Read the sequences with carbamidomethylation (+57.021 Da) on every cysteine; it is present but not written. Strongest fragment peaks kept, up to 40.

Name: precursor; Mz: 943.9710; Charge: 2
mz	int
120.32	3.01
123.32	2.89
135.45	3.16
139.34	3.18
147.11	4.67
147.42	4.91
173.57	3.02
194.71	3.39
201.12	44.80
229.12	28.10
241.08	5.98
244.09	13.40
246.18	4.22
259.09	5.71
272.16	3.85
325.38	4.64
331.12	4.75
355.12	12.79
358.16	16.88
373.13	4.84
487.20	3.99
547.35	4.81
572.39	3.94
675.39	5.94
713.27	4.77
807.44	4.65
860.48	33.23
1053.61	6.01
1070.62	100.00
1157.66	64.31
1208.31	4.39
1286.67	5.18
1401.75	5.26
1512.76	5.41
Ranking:
1) DLEENESPIANQTSLVK	0.99
PTMs: none; Elemental formula: C79H131N21O32; Monoisotopic mass: 1885.9269 Da; Backbone bonds with an ion: 10 of 16; Neutral mass: 1885.927 Da; Order not fixed by the main ion series: D1-L2, N5-E6, P8-I9, A10-N11, T13-L15
Assigned peaks: y1 147.11 | a2 201.12 | b2 229.12 | int. EE-H2O 241.08 | int. EN 244.09 | y2 246.18 | int. EE 259.09 | int. NES 331.12 | int. EEN-H2O 355.12 | b3 358.16 | int. EEN 373.13 | b4 487.20 | y5 547.35 | y6 675.39 | b6-NH3 713.27 | y8 860.48 | y10-NH3 1053.61 | y10 1070.62 | y11 1157.66 | y14-NH3 1512.76

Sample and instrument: The study's record names Spodoptera frugiperda and Trichoplusia ni. Sample conditions: strain: High Five; material: cells; extract: tryptic peptides, high pH reversed-phase prefractionated; method: MaxQuant Andromeda peak list, HCD FTMS. The protease used was trypsin. Charge deconvolution was applied to those fragments whose charge was readable.